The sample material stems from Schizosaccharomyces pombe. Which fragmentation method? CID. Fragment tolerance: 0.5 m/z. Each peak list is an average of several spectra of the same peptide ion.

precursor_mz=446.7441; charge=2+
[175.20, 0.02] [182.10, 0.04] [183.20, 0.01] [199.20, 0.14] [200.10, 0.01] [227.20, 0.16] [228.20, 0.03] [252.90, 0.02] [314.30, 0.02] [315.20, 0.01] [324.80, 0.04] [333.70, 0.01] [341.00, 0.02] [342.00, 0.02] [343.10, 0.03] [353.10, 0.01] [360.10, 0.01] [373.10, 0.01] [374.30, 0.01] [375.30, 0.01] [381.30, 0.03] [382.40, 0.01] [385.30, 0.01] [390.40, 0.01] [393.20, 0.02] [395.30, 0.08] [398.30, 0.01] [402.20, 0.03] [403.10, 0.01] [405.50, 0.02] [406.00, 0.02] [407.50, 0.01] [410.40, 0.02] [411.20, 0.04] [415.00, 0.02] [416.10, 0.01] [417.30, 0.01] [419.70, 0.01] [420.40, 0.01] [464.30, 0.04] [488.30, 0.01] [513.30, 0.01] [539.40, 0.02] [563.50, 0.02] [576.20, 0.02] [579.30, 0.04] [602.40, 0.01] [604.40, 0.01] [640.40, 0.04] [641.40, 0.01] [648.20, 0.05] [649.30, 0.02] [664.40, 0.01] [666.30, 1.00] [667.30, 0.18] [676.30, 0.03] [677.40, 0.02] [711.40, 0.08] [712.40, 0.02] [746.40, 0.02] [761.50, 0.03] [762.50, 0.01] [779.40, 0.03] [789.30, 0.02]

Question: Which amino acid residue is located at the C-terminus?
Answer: K, that is, lysine.

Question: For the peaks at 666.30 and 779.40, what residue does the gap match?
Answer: Subtraction gives 113.10, which matches the residue mass of leucine or isoleucine (L/I) (113.08).

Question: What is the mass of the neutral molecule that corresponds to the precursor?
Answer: Neutral mass: 891.474 Da; formula: (m/z − 1.00728) × 2.

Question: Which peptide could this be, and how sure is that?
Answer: LLSDGM[Oxidation]LK
Confidence: 0.99

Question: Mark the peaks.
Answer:
- y4, 464.30
- y5 +D, 579.30
- y6 +S, 666.30
- y7 +L, 779.40
- b2 +LL, 227.20
- y7-H2O, 761.50
- b4-H2O, 411.20
- a2, 199.20
- y6 isotope, 667.30
- y7-H2O isotope, 762.50

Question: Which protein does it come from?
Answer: NAD-dependent malic enzyme (mae2, P40375), residues 482 to 489.

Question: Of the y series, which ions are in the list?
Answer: y4, y5, y6 and y7.